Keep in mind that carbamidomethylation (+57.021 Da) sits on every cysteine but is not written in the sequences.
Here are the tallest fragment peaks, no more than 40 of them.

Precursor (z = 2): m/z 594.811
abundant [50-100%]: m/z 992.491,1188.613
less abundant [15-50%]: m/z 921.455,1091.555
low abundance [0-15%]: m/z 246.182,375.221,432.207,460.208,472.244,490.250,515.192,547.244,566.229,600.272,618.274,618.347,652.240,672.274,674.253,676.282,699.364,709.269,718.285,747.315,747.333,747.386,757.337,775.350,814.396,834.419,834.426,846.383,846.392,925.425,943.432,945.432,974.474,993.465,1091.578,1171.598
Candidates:
1. PVASSEKDEVK 99%
Mods: none
Elemental formula: C50H85N13O20
Share of listed intensity explained: 74%
Backbone bonds with an ion: 9 of 10
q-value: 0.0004
Protein match: Lipoprotein (D1632_13195, A0A3M7L8L6)
Measured neutral mass: 1187.607 Da
What each peak is: y2 at 246.182, y3 at 375.221, SSEK internal at 432.207, y4-H2O at 472.244, y4 at 490.250, y5 at 618.347, b7 at 699.364, y6 at 747.386, b8 at 814.396, y7 at 834.419, y8 at 921.455, b9-H2O at 925.425, b9 at 943.432, y9-H2O at 974.474, y9 at 992.491, y10 at 1091.555, p at 1188.613

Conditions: The biological material was derived from Chryseobacterium nematophagum. Experimental condition: material: culture supernatant (secreted proteins); genotype: wild type; time: overnight culture; extract: TCA precipitation. The enzyme used for digestion was trypsin. Mass spectrometer used: timsTOF HT.